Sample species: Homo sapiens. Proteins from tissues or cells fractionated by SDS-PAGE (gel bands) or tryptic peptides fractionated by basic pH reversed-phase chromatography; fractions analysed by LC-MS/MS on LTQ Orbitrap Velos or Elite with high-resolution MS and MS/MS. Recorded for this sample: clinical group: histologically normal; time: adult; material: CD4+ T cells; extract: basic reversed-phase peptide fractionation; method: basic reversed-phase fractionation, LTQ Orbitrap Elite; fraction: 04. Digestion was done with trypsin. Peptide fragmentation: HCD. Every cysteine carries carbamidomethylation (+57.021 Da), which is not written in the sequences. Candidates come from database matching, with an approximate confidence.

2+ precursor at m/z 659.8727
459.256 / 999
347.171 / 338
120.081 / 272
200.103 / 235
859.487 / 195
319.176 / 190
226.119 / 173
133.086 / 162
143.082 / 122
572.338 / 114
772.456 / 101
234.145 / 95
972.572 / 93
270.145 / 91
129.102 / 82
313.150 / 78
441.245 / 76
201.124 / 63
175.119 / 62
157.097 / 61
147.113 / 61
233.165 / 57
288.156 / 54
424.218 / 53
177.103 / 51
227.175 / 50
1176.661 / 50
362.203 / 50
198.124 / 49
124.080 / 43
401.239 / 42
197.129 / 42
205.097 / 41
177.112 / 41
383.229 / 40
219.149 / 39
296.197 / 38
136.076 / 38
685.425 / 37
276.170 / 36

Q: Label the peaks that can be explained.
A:
147.113: y1 +K
234.145: y2 +S
362.203: y3 +Q
459.256: y4 +P
572.338: y5 +L
685.425: y6 +L
772.456: y7 +S
859.487: y8 +S
972.572: y9 +L
1176.661: y11 +GF
143.082: b1 +(+43.01)-V
200.103: b2 +G
347.171: b3 +F
129.102: y1-H2O
441.245: y4-H2O
319.176: a3
177.103: internal GF-CO
198.124: internal PQ-CO
201.124: internal LS
205.097: internal GF
226.119: internal PQ
227.175: internal LL
270.145: internal LSS-H2O
288.156: internal LSS
313.150: internal PQS
401.239: internal LSSL
120.081: Imm-F

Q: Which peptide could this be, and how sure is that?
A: (+43.01)-VGFLSSLLPQSK
Reliability: confident, 99%

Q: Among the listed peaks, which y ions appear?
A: y1, y2, y3, y4, y5, y6, y7, y8, y9 and y11.

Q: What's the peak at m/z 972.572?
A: It is y9 at m/z 972.572: the last 9 residues (LSSLLPQSK), charge 1+.